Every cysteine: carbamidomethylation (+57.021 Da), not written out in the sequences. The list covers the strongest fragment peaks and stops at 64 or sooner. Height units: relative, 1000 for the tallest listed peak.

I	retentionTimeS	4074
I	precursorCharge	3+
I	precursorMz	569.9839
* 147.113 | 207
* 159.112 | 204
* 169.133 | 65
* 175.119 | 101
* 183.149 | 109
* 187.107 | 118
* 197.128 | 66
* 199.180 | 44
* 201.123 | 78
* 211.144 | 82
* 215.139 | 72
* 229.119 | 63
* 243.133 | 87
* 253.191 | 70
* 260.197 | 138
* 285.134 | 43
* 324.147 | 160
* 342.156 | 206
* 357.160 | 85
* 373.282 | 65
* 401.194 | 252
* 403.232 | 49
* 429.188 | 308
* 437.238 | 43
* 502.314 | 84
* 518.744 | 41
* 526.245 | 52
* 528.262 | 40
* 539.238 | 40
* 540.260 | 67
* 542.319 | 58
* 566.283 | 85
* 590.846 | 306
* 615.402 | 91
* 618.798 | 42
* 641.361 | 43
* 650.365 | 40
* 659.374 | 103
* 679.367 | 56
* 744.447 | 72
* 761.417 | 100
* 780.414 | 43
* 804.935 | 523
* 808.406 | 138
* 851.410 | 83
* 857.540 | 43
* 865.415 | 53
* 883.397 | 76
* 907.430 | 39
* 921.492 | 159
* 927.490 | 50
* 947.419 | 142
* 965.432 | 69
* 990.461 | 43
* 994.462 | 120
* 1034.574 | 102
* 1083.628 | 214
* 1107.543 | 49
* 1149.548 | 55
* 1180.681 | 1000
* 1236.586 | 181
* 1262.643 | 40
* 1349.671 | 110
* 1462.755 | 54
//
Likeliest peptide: VSGFHPPEIEIELLK [very high]
Modifications: none
Monoisotopic mass: 1706.9243 Da
Precursor error: +3.2 ppm
Matched intensity: 58%
Bond coverage: 11 of 14
Source protein: Beta-2-microglobulin (B2M, A0A6J2BCI3)
Residues: 47-61
Species: Zalophus californianus
Specificity: one end was not made by the enzyme
Order not shown by the fragments: G3-F4, P7-E8, I11-E12
Annotated peaks:
- y1+, 147.11
- a2+, 159.11
- b2+, 187.11
- internal-EI-CO, 215.14
- internal-EI, 243.13
- y2+, 260.20
- internal-FH, 285.13
- internal-GFH, 342.16
- y3+, 373.28
- internal-SGFH, 429.19
- internal-PPEI, 437.24
- b5+, 528.26
- y9++, 542.32
- internal-PPEIE, 566.28
- y10++, 590.85
- y5+, 615.40
- y11-H2O++, 650.37
- y11++, 659.37
- internal-PPEIEI, 679.37
- y6+, 744.45
- y13++, 761.42
- y14++, 804.94
- b8+, 851.41
- y7+, 857.54
- y9+, 1083.63
- y10+, 1180.68

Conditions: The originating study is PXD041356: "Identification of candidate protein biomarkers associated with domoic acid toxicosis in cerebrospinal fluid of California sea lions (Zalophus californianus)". Material from Zalophus californianus was analysed. Sample details: material: cerebrospinal fluid; setting: stranded animals in rehabilitation, collected post-mortem. Peptides were generated by digestion with trypsin. Measurements were performed with Orbitrap Fusion Lumos as the instrument.